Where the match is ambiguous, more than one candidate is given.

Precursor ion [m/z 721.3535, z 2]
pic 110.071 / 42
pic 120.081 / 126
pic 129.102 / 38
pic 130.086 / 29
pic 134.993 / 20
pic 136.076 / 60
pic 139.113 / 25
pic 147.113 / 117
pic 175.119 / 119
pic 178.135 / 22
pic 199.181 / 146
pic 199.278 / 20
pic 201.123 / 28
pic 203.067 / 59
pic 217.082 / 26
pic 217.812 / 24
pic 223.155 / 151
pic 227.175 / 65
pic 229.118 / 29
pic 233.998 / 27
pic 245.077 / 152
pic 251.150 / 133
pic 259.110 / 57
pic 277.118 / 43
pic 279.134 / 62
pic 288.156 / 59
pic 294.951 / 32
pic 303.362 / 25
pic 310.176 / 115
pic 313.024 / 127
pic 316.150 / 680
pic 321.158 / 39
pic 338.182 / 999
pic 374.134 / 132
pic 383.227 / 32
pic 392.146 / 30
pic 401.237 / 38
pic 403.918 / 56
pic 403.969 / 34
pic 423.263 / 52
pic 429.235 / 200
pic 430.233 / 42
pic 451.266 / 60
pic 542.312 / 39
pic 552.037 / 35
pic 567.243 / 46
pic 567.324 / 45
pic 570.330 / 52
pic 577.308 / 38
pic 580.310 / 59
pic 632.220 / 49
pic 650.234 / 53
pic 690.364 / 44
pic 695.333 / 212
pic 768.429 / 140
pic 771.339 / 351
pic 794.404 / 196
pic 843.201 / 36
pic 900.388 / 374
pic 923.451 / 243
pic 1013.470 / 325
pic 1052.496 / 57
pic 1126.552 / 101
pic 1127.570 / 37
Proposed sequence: SDLLLEGFNN(+0.98)YR [95%]
Calculated mass: 1440.6885 Da | Mass error: +2.7 ppm | Protein: Myosin-10 (MYH10, P35580) | Residues: 297-308 | Taxon: Homo sapiens | Measured neutral mass: 1440.692 Da | Order not fixed by the main ion series: S1-D2, G7-N10
Explained peaks: 120.081 is immonium F, 136.076 is immonium Y, 175.119 is y1, 199.181 is LL-CO internal, 201.123 is DL-CO internal, 203.067 is b2, 227.175 is LL internal, 229.118 is DL internal, 288.156 is a3, 316.150 is b3, 321.158 is y2-NH3, 338.182 is y2, 401.237 is a4, 429.235 is b4, 542.312 is b5, 771.339 is y6, 900.388 is y7, 1013.470 is y8, 1126.552 is y9

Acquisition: Sample: Homo sapiens. The protein sample was treated with trypsin for digestion. Fragmentation method: HCD.